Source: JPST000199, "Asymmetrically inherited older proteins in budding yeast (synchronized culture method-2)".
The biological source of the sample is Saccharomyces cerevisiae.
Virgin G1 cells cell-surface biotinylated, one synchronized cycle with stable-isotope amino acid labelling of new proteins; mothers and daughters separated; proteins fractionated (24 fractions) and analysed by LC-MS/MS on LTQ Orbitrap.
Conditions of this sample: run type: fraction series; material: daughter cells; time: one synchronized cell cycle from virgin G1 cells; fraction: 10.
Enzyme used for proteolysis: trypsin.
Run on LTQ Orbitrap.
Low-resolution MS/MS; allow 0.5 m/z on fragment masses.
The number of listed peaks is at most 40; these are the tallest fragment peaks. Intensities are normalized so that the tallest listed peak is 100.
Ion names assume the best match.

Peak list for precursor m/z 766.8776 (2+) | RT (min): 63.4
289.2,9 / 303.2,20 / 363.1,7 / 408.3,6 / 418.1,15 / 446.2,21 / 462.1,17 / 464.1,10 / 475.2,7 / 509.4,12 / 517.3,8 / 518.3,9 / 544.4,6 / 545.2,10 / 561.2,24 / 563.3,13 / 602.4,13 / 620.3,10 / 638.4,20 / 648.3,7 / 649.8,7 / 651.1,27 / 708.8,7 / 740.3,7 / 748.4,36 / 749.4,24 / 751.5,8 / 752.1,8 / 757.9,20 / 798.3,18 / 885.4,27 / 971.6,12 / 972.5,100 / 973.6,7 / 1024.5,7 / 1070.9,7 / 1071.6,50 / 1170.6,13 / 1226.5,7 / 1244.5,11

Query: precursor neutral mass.
1531.741 Da, found by subtracting 1.00728 from the m/z and multiplying the difference by 2.

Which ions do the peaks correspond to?
b3 = 363.1; y3 = 408.3; b4 = 462.1; y4 = 509.4; b5-17 = 544.4; b5 = 561.2; y5-18 or a6 = 620.3; y5 = 638.4; b6 = 648.3; y11(2+) = 649.8; p-18(2+) = 757.9; y6 = 798.3; y7 = 885.4; y8 = 972.5; y8 M+1 = 973.6; b9 = 1024.5; y9 = 1071.6; y10 = 1170.6

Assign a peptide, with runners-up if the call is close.
FSQVVSSC(+57.02)ETLNR(+6.02) [0.99]

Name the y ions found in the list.
y3, y4, y5, y6, y7, y8, y9, y10 and y11.